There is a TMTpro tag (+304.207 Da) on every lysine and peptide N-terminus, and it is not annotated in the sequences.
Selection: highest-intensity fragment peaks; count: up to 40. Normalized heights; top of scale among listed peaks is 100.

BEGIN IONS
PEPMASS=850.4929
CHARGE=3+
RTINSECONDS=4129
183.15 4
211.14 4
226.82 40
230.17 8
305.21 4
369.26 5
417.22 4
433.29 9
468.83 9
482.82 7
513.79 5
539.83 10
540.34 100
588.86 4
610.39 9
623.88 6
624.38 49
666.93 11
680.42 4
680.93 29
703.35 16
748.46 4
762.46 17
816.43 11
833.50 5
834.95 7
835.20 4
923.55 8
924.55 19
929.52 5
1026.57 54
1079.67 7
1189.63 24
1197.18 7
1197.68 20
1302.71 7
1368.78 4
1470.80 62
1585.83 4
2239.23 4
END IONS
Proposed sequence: KQVDPAIYPLIGTQGQGR
Posterior probability: 0.99
Next best: none in contention
Mods: only the fixed ones | Mass error: -2.1 ppm | Share of listed intensity explained: 71%
Assignments:
417.22: y4
703.35: y7
816.43: y8
929.52: y9
1026.57: y10
513.79: y10²⁺
1189.63: y11
1302.71: y12
1470.80: y14
1585.83: y15
369.26: b1²⁺
433.29: b2²⁺
482.82: b3²⁺
1079.67: b4
540.34: b4²⁺
588.86: b5²⁺
624.38: b6²⁺
680.93: b7²⁺
762.46: b8²⁺
183.15: int. PL-CO
211.14: int. PL
305.21: whole tag

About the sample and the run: The peptides come from proteins digested with trypsin. Note that the instrument was Orbitrap Fusion Lumos.